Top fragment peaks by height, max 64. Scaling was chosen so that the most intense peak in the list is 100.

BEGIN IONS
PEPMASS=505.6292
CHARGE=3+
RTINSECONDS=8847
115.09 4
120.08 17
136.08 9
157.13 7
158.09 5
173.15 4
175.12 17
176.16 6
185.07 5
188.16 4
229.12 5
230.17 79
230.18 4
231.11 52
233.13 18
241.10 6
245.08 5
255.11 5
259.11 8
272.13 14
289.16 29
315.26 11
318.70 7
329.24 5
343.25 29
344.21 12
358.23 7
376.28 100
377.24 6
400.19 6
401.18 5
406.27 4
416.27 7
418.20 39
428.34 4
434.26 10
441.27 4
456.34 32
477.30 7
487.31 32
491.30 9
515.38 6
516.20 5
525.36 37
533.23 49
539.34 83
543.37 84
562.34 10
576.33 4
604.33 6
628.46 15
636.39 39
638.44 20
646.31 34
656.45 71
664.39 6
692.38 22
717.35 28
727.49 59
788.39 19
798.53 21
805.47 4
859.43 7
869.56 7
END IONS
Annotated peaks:
ion	m/z
y1	175.12
y2	289.16
y3	418.20
y4	533.23
y5	646.31
y6	717.35
y7	788.39
y8	859.43
b1	343.25
b2	456.34
b3	543.37
b4	656.45
b5	727.49
b6	798.53
b7	869.56
y1-17	158.09
y2-17	272.13
y3-18	400.19
y3-17	401.18
y4-17	516.20
b3-18	525.36
b4-18	638.44
a1	315.26
a2	428.34
a3	515.38
a4	628.46
int. LD	229.12
int. DE	245.08
tag ion	230.17
Shortlist:
1) [TMT6plex]-LISLAAALDENR (99%)
Elemental formula: C63[13C]4H116N17[15N]O21; Calculated monoisotopic mass: 1513.8667 Da; Intensity explained: 58%; Observed mass: 1513.866 Da; Residues the ladder does not order: none

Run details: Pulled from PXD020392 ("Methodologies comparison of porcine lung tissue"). The sample under study is from Sus scrofa domesticus. Sample details: material: lung tissue; tmt mix: control and hydrogen sulfide inhalation lung samples; fraction: fraction 4. For digestion, trypsin was used. Instrument used: Orbitrap Fusion Lumos. Fragmentation used: HCD.